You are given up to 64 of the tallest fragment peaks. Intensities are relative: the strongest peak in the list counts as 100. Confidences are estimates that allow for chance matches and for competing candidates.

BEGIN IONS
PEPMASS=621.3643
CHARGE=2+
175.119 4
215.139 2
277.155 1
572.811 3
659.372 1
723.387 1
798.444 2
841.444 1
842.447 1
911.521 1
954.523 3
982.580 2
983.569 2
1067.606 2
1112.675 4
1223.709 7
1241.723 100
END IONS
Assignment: ELALREELIR, 0.99
Calculated monoisotopic mass: 1240.7139 Da | Mass error: +0.1 ppm | Matched intensity: 89% | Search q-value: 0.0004
Peaks accounted for: y1 (175.119), a2 (215.139), y5 (659.372), y6-NH3 (798.444), b7 (841.444), y7-NH3 (911.521), b8 (954.523), y8-NH3 (982.580), b9 (1067.606), y9 (1112.675), p (1241.723)

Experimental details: Species in the dataset: Spodoptera frugiperda and Trichoplusia ni. The sample: strain: High Five; material: cells; extract: tryptic peptides, high pH reversed-phase prefractionated; method: MaxQuant Andromeda peak list, HCD FTMS. Digestion of the proteins employed trypsin. Peaks come from MaxQuant's processed lists, in which most multiply charged fragments are given as 1+.